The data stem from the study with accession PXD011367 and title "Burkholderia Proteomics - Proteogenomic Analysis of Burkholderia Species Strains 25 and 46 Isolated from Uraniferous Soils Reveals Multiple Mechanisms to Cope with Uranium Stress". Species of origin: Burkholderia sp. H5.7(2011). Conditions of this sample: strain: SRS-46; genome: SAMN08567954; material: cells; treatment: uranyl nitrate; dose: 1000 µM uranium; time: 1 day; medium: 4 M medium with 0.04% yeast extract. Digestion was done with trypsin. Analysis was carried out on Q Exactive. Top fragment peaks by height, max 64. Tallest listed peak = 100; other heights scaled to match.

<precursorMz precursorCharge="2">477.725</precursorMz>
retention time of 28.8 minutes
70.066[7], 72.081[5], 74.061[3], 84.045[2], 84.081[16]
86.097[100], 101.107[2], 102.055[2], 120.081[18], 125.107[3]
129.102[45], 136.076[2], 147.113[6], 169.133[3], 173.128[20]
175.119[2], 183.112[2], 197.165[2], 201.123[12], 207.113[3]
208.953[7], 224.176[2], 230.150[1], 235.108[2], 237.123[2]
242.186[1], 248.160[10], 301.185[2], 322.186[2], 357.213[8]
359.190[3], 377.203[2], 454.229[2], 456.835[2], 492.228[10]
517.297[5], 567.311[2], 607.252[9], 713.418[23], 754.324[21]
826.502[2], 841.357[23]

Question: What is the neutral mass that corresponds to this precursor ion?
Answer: 953.435 Da [(m/z − 1.00728) × 2].

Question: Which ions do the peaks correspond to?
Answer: 147.113 = y1 +K | 248.160 = y2 +T | 377.203 = y3 +E | 492.228 = y4 +D | 607.252 = y5 +D | 754.324 = y6 +F | 841.357 = y7 +S | 201.123 = b2 +LS | 129.102 = y1-H2O | 230.150 = y2-H2O | 359.190 = y3-H2O | 183.112 = b2-H2O | 173.128 = a2 | 207.113 = internal SF-CO | 235.108 = internal SF | 74.061 = imm T | 84.045 = imm E-H2O | 84.081 = imm K-NH3 | 86.097 = imm L/I | 101.107 = imm K | 102.055 = imm E | 120.081 = imm F

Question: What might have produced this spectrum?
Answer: LSFDDETK, almost certain, 99%

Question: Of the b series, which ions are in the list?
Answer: b2.

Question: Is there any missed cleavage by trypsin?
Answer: None.

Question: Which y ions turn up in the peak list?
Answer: y1, y2, y3, y4, y5, y6 and y7.